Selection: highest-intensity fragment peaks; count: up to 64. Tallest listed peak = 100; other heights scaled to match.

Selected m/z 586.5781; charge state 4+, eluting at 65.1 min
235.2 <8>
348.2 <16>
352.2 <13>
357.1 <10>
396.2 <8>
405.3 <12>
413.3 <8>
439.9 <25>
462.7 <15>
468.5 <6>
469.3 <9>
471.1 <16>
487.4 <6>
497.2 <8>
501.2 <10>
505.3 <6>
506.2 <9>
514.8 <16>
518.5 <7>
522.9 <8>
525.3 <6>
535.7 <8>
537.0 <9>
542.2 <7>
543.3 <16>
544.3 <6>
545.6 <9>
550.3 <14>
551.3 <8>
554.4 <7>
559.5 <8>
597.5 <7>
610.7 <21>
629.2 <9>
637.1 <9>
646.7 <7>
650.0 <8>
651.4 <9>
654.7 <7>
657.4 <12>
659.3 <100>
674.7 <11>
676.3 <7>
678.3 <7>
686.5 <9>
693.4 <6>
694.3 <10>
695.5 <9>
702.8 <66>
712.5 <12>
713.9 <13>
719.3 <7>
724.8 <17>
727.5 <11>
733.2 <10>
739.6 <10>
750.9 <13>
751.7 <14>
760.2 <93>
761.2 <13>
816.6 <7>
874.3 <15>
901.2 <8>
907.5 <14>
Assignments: 543.3 y5; 657.4 y6 +N; 907.5 y8 +SY; 518.5 y9^2 +K; 610.7 y11^2 +AL; 659.3 y12^2 +P; 439.9 y12^3; 702.8 y13^2 +S; 760.2 y14^2 +D; 816.6 y15^2 +L; 874.3 y16^2 +D; 469.3 b4; 235.2 b4^2; 597.5 b5 +Q; 712.5 b6 +D; 413.3 b7^2 +L; 471.1 b8^2 +D; 719.3 b13^2; 901.2 b16^2 +SYN; 525.3 y5-H2O; 650.0 y12-H2O^2; 544.3 y5+i
Possible sequences:
- KKVLQDLDSPALKSYNPKAVE | 0.99
Mass error: -0.5 ppm
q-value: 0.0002
Source protein: Valine--tRNA ligase (vas2, O75005)
Position in protein: 83-103
Order not fixed by the main ion series: K1-L4, A11-L12, S14-Y15, P17-E21

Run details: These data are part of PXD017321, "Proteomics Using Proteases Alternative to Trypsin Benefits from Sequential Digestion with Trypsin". The sample was taken from Schizosaccharomyces pombe OY26. Recorded for this sample: strain: oy26; material: whole cell lysate; extract: in-gel digest with GluC. The proteins underwent Glu-C digestion. Precursors were fragmented using CID; instrument: LTQ Orbitrap Elite. Low-resolution MS/MS; allow 0.5 m/z on fragment masses.